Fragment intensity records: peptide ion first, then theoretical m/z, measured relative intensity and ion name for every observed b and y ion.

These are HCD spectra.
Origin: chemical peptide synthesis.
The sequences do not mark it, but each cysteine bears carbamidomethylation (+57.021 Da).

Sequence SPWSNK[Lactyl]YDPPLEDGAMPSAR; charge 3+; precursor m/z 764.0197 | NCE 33
(175.119,17.5)[y1] (185.092,16.4)[b2] (215.624,5.9)[y4²⁺] (246.156,2.5)[y2] (281.144,2.4)[y5²⁺]
(333.188,5.5)[y3] (371.171,14.4)[b3] (386.685,5.0)[b6²⁺] (430.241,94.1)[y4] (458.203,8.4)[b4]
(525.730,8.8)[b8²⁺] (561.281,39.8)[y5] (572.246,6.8)[b5] (572.277,12.5)[y11²⁺] (574.256,20.8)[b9²⁺]
(620.803,100.0)[y12²⁺] (622.783,7.1)[b10²⁺] (632.318,19.0)[y6] (689.340,87.5)[y7] (772.362,39.4)[b6]
(804.367,80.1)[y8] (865.389,1.2)[b15²⁺] (933.409,80.1)[y9] (935.426,18.9)[b7] (1046.494,35.2)[y10]
(1050.453,95.9)[b8] (1143.546,44.2)[y11] (1147.505,7.4)[b9] (1240.599,16.2)[y12] (1357.642,7.7)[b11]

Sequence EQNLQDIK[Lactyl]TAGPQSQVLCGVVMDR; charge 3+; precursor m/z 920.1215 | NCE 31
(175.119,100.0)[y1] (258.108,33.9)[b2] (290.146,30.6)[y2] (372.151,30.0)[b3] (418.691,6.8)[y7²⁺]
(421.186,53.7)[y3] (485.235,20.0)[b4] (520.255,48.5)[y4] (521.264,10.2)[b8²⁺] (607.307,10.9)[b10²⁺]
(613.294,9.1)[b5] (676.345,41.3)[y6] (684.344,2.2)[b12²⁺] (728.321,8.2)[b6] (744.869,4.8)[y13²⁺]
(748.373,7.0)[b13²⁺] (773.379,19.8)[y14²⁺] (808.898,10.6)[y15²⁺] (841.405,39.2)[b7] (855.918,9.2)[b15²⁺]
(905.453,7.2)[b16²⁺] (961.995,4.9)[b17²⁺] (1041.521,11.5)[b8] (1042.010,2.0)[b18²⁺] (1142.569,4.7)[b9]
(1213.606,7.0)[b10] (1235.109,1.1)[b22²⁺] (1263.618,1.1)[y11] (1270.627,2.6)[b11] (1545.751,8.4)[y14]
(1582.771,2.7)[b14]

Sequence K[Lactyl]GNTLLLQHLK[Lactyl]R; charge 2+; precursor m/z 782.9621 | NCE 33
(175.119,42.7)[y1] (258.145,29.0)[b2] (372.188,32.9)[b3] (375.235,27.8)[y2] (473.235,22.1)[b4]
(488.319,26.5)[y3] (586.320,10.1)[b5] (625.378,56.2)[y4] (654.393,9.6)[y10²⁺] (682.904,6.1)[y11²⁺]
(699.404,5.6)[b6] (753.437,63.9)[y5] (866.521,91.4)[y6] (979.605,100.0)[y7] (1092.689,38.2)[y8]
(1190.689,6.9)[b10] (1193.736,19.7)[y9] (1307.779,15.3)[y10] (1364.801,25.1)[y11]

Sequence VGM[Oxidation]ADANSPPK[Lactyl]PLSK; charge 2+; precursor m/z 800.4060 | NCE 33
(147.113,20.3)[y1] (157.097,4.7)[b2] (234.145,35.9)[y2] (304.133,16.2)[b3] (347.229,4.9)[y3]
(375.170,8.5)[b4] (444.282,80.3)[y4] (490.197,6.1)[b5] (561.234,6.6)[b6] (741.451,16.6)[y6]
(762.309,10.2)[b8] (838.503,100.0)[y7] (925.535,23.6)[y8] (1039.578,16.2)[y9] (1110.615,17.3)[y10]
(1225.642,16.0)[y11] (1296.679,10.1)[y12]